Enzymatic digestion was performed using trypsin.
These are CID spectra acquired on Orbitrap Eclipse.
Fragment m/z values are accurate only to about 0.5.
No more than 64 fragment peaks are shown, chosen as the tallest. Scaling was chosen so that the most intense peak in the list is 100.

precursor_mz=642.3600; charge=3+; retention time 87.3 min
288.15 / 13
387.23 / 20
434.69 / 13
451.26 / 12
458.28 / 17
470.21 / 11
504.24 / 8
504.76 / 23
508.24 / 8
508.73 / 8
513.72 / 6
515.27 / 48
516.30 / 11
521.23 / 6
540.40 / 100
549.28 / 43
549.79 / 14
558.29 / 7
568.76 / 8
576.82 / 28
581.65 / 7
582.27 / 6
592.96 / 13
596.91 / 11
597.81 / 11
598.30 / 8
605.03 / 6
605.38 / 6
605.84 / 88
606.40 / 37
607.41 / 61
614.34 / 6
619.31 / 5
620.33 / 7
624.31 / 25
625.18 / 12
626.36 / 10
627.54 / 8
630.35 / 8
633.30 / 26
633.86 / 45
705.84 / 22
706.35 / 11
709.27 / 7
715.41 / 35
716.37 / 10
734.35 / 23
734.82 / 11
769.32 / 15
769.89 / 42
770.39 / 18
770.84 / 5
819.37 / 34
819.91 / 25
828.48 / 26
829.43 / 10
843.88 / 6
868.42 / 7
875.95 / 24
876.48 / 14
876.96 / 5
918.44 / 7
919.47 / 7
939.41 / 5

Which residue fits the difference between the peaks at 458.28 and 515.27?
A difference of 56.99 is observed; it matches glycine (G), residue mass 57.02.

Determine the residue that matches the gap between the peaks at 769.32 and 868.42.
A gap of 99.10 fits valine (V), residue mass 99.07.

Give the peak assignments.
b8-H2O²⁺ 540.40
b9²⁺ 605.84
y5 515.27
b8²⁺ 549.28
b13²⁺ 769.89
y7 715.41
b14²⁺ 819.37
y8 828.48
b15²⁺ 875.95
b12²⁺ 734.35
b11²⁺ 705.84
y3 387.23
y4 458.28
b4 769.32
y2 288.15
y5 isotope 516.30
b9-H2O²⁺ 596.91
y8 isotope 829.43
y7 isotope 716.37
b5 868.42
b6 939.41

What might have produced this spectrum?
(+304.21)-TEAYVASALAEGAVLR (0.99)

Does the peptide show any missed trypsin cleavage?
Zero.

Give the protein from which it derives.
Betaine aldehyde dehydrogenase (KY5_4920, A0A291QEF3), residues 351 to 366.